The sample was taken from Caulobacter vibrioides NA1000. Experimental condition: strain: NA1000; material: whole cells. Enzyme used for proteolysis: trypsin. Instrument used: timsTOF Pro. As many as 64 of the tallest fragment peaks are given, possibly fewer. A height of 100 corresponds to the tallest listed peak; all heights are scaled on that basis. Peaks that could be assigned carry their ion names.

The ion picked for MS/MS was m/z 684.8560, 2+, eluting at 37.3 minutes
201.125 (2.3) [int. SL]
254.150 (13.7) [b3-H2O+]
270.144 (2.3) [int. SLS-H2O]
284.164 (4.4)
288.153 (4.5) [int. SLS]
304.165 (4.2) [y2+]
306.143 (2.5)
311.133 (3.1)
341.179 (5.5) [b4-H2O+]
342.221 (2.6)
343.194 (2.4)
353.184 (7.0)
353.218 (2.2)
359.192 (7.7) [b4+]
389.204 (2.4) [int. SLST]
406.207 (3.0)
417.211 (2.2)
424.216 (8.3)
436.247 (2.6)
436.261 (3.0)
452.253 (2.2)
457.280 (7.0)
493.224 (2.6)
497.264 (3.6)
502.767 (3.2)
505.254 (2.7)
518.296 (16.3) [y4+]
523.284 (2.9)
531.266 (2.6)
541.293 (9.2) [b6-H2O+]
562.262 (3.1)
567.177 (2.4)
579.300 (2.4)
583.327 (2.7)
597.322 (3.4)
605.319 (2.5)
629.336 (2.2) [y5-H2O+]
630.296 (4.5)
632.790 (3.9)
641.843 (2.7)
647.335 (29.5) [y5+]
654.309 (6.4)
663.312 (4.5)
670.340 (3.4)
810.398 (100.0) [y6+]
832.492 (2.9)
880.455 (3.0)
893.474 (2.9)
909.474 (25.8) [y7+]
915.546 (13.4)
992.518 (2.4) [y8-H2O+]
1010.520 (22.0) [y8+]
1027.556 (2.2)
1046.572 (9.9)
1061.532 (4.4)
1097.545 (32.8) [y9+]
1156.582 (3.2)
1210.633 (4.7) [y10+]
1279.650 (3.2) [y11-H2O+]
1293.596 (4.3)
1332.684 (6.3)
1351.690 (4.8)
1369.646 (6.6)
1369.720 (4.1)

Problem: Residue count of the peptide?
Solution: A total of 12 residues.

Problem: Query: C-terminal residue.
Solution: The residue is arginine (R).

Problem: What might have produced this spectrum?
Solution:
  ASLSTVYETLER | almost certain, 99%

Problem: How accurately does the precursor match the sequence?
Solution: With a calculated m/z of 684.8539, the error comes to +3.1 ppm.